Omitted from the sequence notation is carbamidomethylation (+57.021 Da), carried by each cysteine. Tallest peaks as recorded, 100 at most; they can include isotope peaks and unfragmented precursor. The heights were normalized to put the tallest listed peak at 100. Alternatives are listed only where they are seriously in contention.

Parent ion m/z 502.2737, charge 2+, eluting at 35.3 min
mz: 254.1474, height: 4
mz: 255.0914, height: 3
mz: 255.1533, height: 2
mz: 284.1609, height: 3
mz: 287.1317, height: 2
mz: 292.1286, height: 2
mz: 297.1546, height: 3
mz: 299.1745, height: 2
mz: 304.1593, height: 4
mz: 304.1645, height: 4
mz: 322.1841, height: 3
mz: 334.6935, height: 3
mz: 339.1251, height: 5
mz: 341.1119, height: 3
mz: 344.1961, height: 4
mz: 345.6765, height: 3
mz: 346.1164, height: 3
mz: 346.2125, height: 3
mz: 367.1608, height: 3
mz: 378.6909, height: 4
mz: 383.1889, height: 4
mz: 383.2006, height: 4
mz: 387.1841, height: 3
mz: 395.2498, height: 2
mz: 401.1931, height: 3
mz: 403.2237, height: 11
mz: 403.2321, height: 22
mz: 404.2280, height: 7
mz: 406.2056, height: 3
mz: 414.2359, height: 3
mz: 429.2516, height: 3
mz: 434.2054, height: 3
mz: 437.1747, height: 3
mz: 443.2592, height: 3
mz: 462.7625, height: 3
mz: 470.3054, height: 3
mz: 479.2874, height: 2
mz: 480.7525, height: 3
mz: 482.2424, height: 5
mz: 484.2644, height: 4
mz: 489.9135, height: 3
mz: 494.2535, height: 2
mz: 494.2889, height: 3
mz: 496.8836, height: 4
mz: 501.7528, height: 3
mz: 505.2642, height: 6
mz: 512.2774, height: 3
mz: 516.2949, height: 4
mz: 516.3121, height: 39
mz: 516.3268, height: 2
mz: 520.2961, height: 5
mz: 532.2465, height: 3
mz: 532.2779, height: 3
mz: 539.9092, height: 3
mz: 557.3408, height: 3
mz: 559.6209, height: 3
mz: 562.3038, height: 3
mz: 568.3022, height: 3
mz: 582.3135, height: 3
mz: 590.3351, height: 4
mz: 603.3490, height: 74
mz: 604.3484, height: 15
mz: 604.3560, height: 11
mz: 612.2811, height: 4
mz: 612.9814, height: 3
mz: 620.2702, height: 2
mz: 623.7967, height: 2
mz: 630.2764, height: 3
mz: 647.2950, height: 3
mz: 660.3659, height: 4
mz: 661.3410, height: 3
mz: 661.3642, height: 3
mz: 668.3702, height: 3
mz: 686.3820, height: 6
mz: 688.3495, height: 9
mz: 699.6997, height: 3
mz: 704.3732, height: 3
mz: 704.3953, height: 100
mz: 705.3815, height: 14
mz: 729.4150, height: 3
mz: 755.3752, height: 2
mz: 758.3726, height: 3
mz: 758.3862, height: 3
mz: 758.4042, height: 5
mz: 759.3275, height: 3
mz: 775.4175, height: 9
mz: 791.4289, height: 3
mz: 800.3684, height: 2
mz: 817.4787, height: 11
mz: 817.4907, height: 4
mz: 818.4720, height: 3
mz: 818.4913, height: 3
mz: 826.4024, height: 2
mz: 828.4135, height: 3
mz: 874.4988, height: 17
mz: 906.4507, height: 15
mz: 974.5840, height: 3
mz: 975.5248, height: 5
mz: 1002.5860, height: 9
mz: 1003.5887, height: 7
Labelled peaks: 304.1593 is y2 | 403.2321 is y3 | 516.3121 is y4 | 603.3490 is y5 | 704.3953 is y6 | 817.4787 is y7 | 874.4988 is y8 | 287.1317 is y2-NH3 | 686.3820 is y6-H2O | 383.1889 is b4-H2O | 604.3484 is y5 isotope | 604.3560 is y5 isotope
Ranked matches:
1. EGITSLVER (very strong)
Mods: none | Chemical formula: C42H74N12O16 | Calculated monoisotopic mass: 1002.5346 Da | Precursor mass error: -1.7 ppm | Intensity explained: 48% | Neutral mass: 1002.533 Da | Stretches of unproven order: E8-R9

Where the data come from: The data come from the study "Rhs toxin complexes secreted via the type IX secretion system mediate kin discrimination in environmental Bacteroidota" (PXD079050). The specimen is from Chryseobacterium nematophagum. Recorded for this sample: material: culture supernatant (secreted proteins); time: overnight culture; extract: TCA precipitation. Digest: trypsin. Spectra were acquired on timsTOF HT.